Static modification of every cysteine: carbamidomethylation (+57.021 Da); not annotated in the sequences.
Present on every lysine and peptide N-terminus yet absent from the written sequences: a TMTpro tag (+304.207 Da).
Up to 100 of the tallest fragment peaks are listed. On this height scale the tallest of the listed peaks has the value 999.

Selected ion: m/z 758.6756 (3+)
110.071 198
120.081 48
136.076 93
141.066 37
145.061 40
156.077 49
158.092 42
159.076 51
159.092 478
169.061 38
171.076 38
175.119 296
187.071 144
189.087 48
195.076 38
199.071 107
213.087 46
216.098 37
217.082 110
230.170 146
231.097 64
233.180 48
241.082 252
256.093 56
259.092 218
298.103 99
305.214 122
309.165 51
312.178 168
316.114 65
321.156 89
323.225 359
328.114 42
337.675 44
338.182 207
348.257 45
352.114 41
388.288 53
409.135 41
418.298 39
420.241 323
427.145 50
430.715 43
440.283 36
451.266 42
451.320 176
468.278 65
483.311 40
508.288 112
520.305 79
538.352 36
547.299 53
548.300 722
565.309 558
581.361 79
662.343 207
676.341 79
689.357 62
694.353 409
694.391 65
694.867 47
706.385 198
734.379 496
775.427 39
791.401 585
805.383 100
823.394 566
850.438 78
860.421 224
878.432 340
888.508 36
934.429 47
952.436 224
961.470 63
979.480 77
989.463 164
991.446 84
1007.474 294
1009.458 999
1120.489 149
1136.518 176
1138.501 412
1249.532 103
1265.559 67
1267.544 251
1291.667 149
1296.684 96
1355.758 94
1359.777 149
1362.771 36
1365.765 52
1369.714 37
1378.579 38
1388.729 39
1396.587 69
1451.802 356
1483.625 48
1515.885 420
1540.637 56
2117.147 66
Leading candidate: DQWGSEEEGEEEGGIYR (0.99)
Chemical formula: C90[13C]7H141N23[15N]2O38; Calculated mass: 2273.0045 Da; Precursor mass error: +0.2 ppm; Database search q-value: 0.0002; From protein: CDC42 effector protein (Rho GTPase binding) 4 (Predicted), isoform CRA_a (Cdc42ep4, A0A8I5Y758); Taxon: Rattus norvegicus
Peaks accounted for:
136.076  immonium Y
145.061  internal GS
158.092  y1-NH3
159.076  internal EG-CO
159.092  immonium W
169.061  internal EG-H2O
175.119  y1
187.071  internal EG
189.087  internal SE-CO
199.071  internal SE-H2O
217.082  internal SE
231.097  internal EE-CO
241.082  internal EE-H2O
259.092  internal EE
298.103  internal EEG-H2O
305.214  intact tag
316.114  internal EEG
321.156  y2-NH3
338.182  y2
420.241  b1
451.266  y3
508.288  y4
520.305  a2
548.300  b2
565.309  y5
676.341  y6-H2O
694.353  y6
706.385  a3
734.379  b3
791.401  b4
805.383  y7-H2O
823.394  y7
850.438  a5
860.421  b5-H2O
878.432  b5
934.429  y8-H2O
952.436  y8
979.480  a6
989.463  b6-H2O
991.446  y9-H2O
1007.474  b6
1009.458  y9
1120.489  y10-H2O
1136.518  b7
1138.501  y10
1249.532  y11-H2O
1265.559  b8
1267.544  y11
1378.579  y12-H2O
1396.587  y12
1483.625  y13
1540.637  y14

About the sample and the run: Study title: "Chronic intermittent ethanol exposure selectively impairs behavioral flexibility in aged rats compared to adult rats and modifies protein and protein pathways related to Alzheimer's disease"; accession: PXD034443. In terms of species, the sample is from Rattus norvegicus. Conditions of this sample: material: hippocampus; time: young adult (8 weeks old at start); tmt mix: ethanol gavage and water gavage rats; fraction: 23. Protease used: trypsin. The instrument in this experiment was Q Exactive HF.